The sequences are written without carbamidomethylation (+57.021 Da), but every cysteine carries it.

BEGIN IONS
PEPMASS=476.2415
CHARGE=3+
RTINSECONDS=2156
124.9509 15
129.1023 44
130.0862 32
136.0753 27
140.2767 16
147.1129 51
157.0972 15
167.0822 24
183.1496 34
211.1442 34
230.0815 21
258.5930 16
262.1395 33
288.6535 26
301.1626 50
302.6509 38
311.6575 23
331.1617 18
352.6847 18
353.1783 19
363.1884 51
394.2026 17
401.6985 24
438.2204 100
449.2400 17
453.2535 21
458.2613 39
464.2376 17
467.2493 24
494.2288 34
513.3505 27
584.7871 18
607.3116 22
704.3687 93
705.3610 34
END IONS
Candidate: [+43.0058]-TRHPSTPLMSEK (probable, 85%)
Explained intensity: 65%
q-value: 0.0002
From protein: BRCA2-interacting transcriptional repressor EMSY (LOC113493186, A0A7E5VEX5)
Protein's organism: Trichoplusia ni
Residues the ladder does not order: T1-R2, P4-S5, S10-E11
Peaks accounted for:
  438.22 b3
  704.37 y6
  363.19 y3
  147.11 y1
  301.16 b2
  129.10 y1-18
  302.65 b5-18^2
  183.15 internal PL-28
  211.14 internal PL
  494.23 y4
  130.09 y1-17
  401.70 b7-18^2
  467.25 b8^2
  311.66 b5^2
  607.31 y5
  353.18 b6-18^2
  352.68 y6^2
  394.20 y7-18^2

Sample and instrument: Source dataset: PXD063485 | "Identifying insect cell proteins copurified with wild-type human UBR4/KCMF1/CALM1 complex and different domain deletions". Species: Trichoplusia ni. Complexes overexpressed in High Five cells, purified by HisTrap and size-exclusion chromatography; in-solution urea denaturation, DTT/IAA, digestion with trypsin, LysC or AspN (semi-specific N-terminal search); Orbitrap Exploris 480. Proteolysis was carried out with trypsin. The peptide ions were fragmented by HCD; the mass spectrometer was Orbitrap Exploris 480.